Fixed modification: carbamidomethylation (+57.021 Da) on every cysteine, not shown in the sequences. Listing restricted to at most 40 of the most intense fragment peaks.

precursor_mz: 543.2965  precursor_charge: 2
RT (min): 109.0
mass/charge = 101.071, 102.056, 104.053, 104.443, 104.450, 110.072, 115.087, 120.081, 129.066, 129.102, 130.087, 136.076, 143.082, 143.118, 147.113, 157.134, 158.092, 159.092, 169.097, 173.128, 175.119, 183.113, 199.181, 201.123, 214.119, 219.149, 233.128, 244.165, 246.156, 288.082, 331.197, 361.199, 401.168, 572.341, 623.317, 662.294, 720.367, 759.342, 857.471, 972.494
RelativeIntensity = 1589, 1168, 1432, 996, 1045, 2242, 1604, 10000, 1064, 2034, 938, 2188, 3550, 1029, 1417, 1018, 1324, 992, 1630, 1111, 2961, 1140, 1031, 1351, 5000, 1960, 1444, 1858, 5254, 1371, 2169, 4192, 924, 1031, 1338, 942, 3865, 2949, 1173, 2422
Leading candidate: IDGDILQSPK
Estimated probability: 99%
Formula: C47H80N12O17
Calculated monoisotopic mass: 1084.5764 Da
Mass error: +1.8 ppm
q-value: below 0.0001
Protein: Succinate-semialdehyde dehydrogenase [NAD(P)+] (L490_1587, A0ABR4RCX0)
Assigned peaks: 101.071: imm. Q | 129.102: y1-H2O+ | 130.087: y1-NH3+ | 147.113: y1+ | 201.123: a2+ | 244.165: y2+ | 331.197: y3+ | 401.168: b4+ | 572.341: y5+ | 857.471: y8+ | 972.494: y9+

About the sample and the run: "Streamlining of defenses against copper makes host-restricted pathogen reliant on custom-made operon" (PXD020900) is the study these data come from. The sample was sourced from Bordetella bronchiseptica. Conditions of this sample: material: cells; medium: Stainer-Scholte medium. Proteins were digested with trypsin. Instrument: Q Exactive.